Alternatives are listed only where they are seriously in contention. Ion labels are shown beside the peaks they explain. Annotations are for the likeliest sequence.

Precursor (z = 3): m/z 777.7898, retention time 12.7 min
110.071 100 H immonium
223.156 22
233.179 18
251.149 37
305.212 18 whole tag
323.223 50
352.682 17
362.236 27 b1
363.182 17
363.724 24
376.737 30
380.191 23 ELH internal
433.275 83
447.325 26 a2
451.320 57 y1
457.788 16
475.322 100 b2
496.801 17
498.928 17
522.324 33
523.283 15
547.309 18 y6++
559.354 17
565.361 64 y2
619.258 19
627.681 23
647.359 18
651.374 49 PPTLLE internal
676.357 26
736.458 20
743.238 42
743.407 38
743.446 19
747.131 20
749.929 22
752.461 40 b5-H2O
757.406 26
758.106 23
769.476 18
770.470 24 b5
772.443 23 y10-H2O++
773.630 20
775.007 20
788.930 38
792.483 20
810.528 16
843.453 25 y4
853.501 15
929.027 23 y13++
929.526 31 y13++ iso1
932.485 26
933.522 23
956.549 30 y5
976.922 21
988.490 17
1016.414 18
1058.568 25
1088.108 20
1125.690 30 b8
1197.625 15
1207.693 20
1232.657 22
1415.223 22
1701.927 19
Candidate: [TMTpro]-GLPPTLLELHLDYNK[TMTpro]
Match probability: 99%
PTMs: a TMTpro tag on the N-terminus and a TMTpro tag on K15 | Calculated mass: 2330.3495 Da | Explained intensity: 39% | Bond coverage: 9 of 14 | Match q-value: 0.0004 | Source protein: Asporin (ASPN, Q9BXN1) | Protein positions: 238-252 | Order not fixed by the main ion series: P3-T5, L6-E8, D12-Y13

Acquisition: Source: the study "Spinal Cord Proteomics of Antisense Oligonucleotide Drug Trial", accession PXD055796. Derived from Homo sapiens. The sample: run type: fraction series; material: spinal cord tissue; extract: high-pH reversed-phase peptide fraction; fraction: 23. The enzyme used for digestion was trypsin. Spectra were acquired by HCD fragmentation; the instrument was Orbitrap Astral.